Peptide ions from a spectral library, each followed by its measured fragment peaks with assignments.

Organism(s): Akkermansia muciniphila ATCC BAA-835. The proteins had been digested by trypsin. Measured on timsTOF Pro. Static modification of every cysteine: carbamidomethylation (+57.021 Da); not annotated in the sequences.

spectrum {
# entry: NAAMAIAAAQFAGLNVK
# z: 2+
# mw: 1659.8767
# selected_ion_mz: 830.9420
m/z (Th)     Rel. Int.    Ion
======================================
257.125      62           b3+
257.531      8
284.138      4
300.139      7
311.131      9
328.168      12
342.175      5            internal AAAQ
360.227      26           y3+
370.199      5
385.224      8
387.213      6
388.163      57           b4+
396.224      9
399.203      6
401.175      5
413.222      6
414.180      8
415.177      7
416.228      5
431.207      21           a5+
441.246      11
442.172      16           b5-NH3+
459.202      81           b5+
487.237      5
501.244      7
504.242      5
513.210      13
528.276      8
529.262      8
530.236      21
530.326      46           y5+
544.288      25           a6+
555.256      16           b6-NH3+
555.279      10
572.286      48           b6+
583.320      5
584.268      5
600.316      7
601.262      11
601.356      28           y6+
615.328      7            a7+
626.293      25           b7-NH3+
643.321      30           b7+
659.347      10
686.365      5            a8+
697.331      6            b8-NH3+
702.392      7
714.359      17           b8+
730.388      7
748.433      49           y7+
768.366      11           b9-NH3+
784.391      18
800.412      5
859.459      12           y8-NH3+
876.488      55           y8+
947.526      58           y9+
948.505      8
1018.563     100          y10+
1019.622     4
1060.524     8            b11+
1089.596     77           y11+
1202.683     13           y12+
1273.724     10           y13+
1659.879     9
}
ID confidence: very high

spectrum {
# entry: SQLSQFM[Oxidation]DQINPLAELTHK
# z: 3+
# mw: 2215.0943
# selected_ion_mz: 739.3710
m/z (Th)     Rel. Int.    Ion
======================================
216.099      4            b2+
329.176      22           b3+
330.190      4
363.161      5
385.217      6            y3+
398.202      6            b4-H2O+
416.213      10           b4+
419.692      5
504.215      6
514.568      4
521.268      4
526.261      5            b5-H2O+
527.237      6            b5-NH3+
544.263      12           b5+
570.258      5
571.237      4
574.266      4
626.214      4
642.249      5
662.004      4
667.985      4
681.149      4
681.707      4
691.333      11           b6+
696.516      5
698.375      9            y6+
698.399      4
699.676      4
704.362      4
705.026      4
714.251      4
717.870      4
718.048      4
724.613      4
729.006      4
733.695      13           prec-NH3+++
734.368      18
740.993      6
755.391      6
765.314      4
838.378      6            b7+
866.371      6
904.105      4
908.518      25           y8+
908.527      25
912.474      4
935.392      4            b8-H2O+
945.474      11
953.398      4            b8+
970.430      11
1022.557     13           y9+
1044.006     4
1081.448     5
1081.471     11           b9+
1082.457     22
1135.635     12           y10+
1525.769     16           y13+
1672.816     34           y14+
1800.887     16           y15+
1887.926     68           y16+
2001.010     67           y17+
2181.059     14
2198.082     20
2216.091     100          prec+
}
ID confidence: very high

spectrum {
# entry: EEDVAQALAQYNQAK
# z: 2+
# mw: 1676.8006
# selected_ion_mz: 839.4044
m/z (Th)     Rel. Int.    Ion
======================================
218.152      3            y2+
346.212      9            y3+
356.109      12           b3-H2O+
374.118      31           b3+
377.153      3
377.217      4
384.224      4            internal AQAL
427.182      16
445.158      6
445.192      16           a4+
455.177      24           b4-H2O+
460.250      17           y4+
470.221      7
473.185      35           b4+
497.202      4
516.230      7            a5+
526.211      22           b5-H2O+
544.224      29           b5+
561.250      5
577.263      3
603.311      10           y11++
615.280      3
623.311      27           y5+
636.249      3
644.281      4
654.274      9            b6-H2O+
655.259      10           b6-NH3+
657.310      4
659.314      3
672.282      22           b6+
709.350      3
715.325      8            a7+
725.300      16           b7-H2O+
727.333      5
734.345      7            y6-NH3+
740.873      4
743.314      38           b7+
751.371      41           y6+
769.343      3
803.460      4
805.383      5            y7-NH3+
822.405      70           y7+
828.401      3            a8+
830.417      4
831.918      6
841.411      3
856.400      19           b8+
890.491      4
909.429      3            b9-H2O+
927.439      8            b9+
935.488      31           y8+
1004.544     4
1006.528     35           y9+
1116.572     4
1134.588     24           y10+
1205.625     13           y11+
1565.789     4
1566.766     3
1659.778     21
1661.818     16
1676.879     32
1677.733     4
1678.839     100
1681.860     12
}
ID confidence: very high